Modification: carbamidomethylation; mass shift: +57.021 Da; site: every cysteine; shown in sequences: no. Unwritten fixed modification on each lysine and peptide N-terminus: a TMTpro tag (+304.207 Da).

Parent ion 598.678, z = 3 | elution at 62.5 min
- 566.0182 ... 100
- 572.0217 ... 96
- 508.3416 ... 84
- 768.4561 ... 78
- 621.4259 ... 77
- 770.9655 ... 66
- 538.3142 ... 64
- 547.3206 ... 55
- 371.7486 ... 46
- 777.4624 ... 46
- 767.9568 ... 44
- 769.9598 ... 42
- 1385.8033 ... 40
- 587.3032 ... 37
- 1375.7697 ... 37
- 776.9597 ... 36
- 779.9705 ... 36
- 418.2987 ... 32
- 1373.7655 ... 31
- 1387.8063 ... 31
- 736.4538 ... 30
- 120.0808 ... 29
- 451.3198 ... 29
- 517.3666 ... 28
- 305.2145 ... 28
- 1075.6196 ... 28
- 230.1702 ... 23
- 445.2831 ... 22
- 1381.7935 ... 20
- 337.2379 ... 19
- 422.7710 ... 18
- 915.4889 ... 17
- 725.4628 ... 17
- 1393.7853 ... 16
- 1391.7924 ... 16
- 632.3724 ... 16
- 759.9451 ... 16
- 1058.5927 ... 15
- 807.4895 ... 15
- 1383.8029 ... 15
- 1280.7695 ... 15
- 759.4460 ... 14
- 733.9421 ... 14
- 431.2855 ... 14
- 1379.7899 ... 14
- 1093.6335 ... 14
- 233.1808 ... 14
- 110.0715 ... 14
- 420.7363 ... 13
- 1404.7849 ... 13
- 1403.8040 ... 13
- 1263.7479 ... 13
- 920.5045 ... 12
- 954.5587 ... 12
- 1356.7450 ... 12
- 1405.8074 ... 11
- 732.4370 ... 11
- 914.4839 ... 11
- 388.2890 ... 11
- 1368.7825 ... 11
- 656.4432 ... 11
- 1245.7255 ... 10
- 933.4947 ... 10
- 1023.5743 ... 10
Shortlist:
#1 LVRS(+79.97)FADIGK: moderate, 70%
#2 IVRS(+79.97)FADIGK: very weak, 25%
Peak labels for the first candidate: 120.0808 imm(F); 305.2145 cleaved tag; 337.2379 b3++; 371.7486 b4-H3PO4++; 418.2987 b1; 420.7363 b4++; 445.2831 b5-H3PO4++; 451.3198 y1; 508.3416 y2; 517.3666 b2; 538.3142 b7-H3PO4++; 566.0182 precursor-H3PO4+++; 587.3032 b7++; 621.4259 y3; 656.4432 b3-NH3; 736.4538 y4; 807.4895 y5; 954.5587 y6; 1023.5743 y7-H3PO4; 1075.6196 b7-H3PO4; 1245.7255 b9-H3PO4

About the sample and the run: The sample originates from Homo sapiens. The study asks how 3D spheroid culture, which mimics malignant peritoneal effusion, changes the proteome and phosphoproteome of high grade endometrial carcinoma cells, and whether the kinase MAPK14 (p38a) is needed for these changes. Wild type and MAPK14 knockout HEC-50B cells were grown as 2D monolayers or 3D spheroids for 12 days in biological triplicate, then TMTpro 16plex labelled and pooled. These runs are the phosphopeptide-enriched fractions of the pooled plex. Recorded for this sample: strain: HEC-50B; material: cells; time: 12 days culture; extract: phosphopeptides (Fe-NTA enrichment); mixed conditions: wild type and MAPK14 knockout, 2D monolayer and 3D spheroid; fraction: 2. Cleavage enzyme: trypsin. MS/MS on Orbitrap Exploris 480, fragmentation by HCD.